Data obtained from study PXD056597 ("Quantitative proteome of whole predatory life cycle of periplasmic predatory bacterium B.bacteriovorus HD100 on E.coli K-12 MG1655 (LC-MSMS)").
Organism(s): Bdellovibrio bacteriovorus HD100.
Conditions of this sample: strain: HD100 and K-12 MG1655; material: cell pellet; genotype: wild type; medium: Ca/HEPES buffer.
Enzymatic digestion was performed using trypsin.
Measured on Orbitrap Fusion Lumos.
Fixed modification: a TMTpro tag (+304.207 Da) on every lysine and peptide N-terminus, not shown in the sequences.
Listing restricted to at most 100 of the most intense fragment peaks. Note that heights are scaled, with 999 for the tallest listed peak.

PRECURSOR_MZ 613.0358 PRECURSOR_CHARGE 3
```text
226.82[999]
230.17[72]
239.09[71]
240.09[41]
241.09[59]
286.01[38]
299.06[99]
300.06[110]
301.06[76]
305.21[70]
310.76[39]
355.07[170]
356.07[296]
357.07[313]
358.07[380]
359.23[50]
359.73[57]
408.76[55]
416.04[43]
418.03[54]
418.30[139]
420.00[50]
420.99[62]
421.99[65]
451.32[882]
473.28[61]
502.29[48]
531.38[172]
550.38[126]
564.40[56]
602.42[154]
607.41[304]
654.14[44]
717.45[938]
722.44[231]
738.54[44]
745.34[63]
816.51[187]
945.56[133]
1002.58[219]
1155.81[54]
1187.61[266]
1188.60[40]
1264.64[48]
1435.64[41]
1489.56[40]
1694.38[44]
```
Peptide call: LLADVEGLDGVK, probability 99%
Elemental formula: C70[13C]14H143N15[15N]4O25 | Monoisotopic mass: 1836.0854 Da | Mass error: +0.1 ppm | Matched intensity: 47% | Cleavages seen: 11 of 11 | Source protein: Uncharacterized protein (Bd1668, Q6MMG3) | Residues: 151-162 | Observed mass: 1836.086 Da
What each peak is:
- 305.21: intact tag
- 418.30: b1
- 451.32: y1
- 502.29: y7-H2O²⁺
- 531.38: b2
- 550.38: y2
- 602.42: b3
- 607.41: y3
- 717.45: b4
- 722.44: y4
- 816.51: b5
- 945.56: b6
- 1002.58: b7